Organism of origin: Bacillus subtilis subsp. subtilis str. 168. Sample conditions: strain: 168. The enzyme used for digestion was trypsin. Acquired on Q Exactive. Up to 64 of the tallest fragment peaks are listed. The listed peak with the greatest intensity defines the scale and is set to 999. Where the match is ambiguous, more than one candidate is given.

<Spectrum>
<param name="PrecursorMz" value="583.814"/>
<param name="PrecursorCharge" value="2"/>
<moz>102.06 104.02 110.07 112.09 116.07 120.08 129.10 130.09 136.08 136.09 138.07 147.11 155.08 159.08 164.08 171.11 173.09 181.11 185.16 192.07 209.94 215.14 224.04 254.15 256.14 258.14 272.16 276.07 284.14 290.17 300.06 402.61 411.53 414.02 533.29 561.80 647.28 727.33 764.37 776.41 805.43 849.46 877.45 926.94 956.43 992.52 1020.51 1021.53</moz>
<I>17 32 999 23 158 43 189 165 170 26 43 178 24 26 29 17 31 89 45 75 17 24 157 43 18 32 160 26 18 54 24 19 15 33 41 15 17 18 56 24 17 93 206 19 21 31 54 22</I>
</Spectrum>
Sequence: TPDRFFLE[+14.0157]K 90%
Modified residues: methylation on E8
Formula: C55H83N13O15
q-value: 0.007
Protein match: DNA-directed RNA polymerase subunit beta' (rpoC, P37871)
Precursor neutral mass: 1165.613 Da
Explained peaks: 112.09 R-NH3 immonium; 120.08 F immonium; 129.10 y1-H2O; 130.09 y1-NH3; 147.11 y1; 171.11 a2; 272.16 y2-H2O; 290.17 y2; 533.29 y8++; 764.37 b6; 849.46 a7; 877.45 b7; 992.52 a8; 1020.51 b8